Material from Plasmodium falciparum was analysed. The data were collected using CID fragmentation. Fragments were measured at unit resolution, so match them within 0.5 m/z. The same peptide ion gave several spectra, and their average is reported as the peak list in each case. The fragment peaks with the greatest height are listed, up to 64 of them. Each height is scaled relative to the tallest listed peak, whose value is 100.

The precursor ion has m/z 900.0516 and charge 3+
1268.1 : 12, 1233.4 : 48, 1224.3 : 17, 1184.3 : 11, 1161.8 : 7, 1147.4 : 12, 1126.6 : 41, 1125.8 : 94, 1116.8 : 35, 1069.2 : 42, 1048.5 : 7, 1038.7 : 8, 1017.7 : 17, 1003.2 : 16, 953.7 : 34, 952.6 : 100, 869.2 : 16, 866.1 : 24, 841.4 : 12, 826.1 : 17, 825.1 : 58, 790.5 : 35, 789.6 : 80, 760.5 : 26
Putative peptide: KDGS[+79.9663]YEQEEIEDNEYINISQSK
Confidence: 80%
Not ruled out: KDGSY[+79.9663]EQEEIEDNEYINISQSK, probability 10%
Explained peaks (first sequence): 789.6 -> y7, 952.6 -> y8, 841.4 -> y14²⁺, 1017.7 -> b8, 1069.2 -> b17²⁺, 1125.8 -> b18²⁺, 1233.4 -> b20²⁺, 1048.5 -> b9-H3PO4, 1161.8 -> b10-H3PO4, 825.1 -> b14-H3PO4²⁺, 1003.2 -> b16-H2O²⁺, 1184.3 -> b20-H3PO4²⁺, 1224.3 -> b20-H2O²⁺, 760.5 -> b6 or b13-H3PO4²⁺, 790.5 -> y7 isotope, 953.7 -> y8 isotope